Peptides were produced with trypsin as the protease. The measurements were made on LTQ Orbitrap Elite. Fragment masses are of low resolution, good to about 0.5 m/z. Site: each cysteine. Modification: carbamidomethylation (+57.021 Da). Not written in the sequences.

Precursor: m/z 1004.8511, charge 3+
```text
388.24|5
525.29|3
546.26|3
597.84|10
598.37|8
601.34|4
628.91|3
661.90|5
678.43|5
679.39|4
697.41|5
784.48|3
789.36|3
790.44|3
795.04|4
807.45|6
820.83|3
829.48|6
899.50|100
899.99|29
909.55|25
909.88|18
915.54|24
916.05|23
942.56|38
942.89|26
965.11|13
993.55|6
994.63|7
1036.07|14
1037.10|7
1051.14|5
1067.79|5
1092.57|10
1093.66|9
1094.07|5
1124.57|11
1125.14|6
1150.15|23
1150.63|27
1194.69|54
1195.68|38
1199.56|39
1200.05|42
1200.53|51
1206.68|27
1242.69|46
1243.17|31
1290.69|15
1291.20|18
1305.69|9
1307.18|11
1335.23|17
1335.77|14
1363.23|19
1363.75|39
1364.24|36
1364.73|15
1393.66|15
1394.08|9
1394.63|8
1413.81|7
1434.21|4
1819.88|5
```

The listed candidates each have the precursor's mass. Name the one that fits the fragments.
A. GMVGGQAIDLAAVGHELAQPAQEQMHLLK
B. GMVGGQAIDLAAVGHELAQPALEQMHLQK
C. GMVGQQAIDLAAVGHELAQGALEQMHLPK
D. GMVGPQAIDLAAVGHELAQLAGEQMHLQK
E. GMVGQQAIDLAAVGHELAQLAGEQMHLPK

Answer: B
b and y ions matched to peaks: 19 for A, 22 for B, 9 for C, 6 for D and 10 for E.

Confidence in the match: 0.99
Fragment assignments: y3 (388.24), y4 (525.29), y14 3+ (546.26), y10 2+ (597.84), b7 (601.34), y6 (784.48), b9 (829.48), y26 3+ (909.55), b19 2+ (909.88), y16 2+ (915.54), b10 (942.56), y17 2+ (965.11), y19 2+ (1036.07), y20 2+ (1092.57), y21 2+ (1150.15), y10 (1194.69), y10 isotope (1195.68), y22 2+ (1206.68), y11-NH3 (1305.69), y26 2+ (1363.23), y12 (1393.66)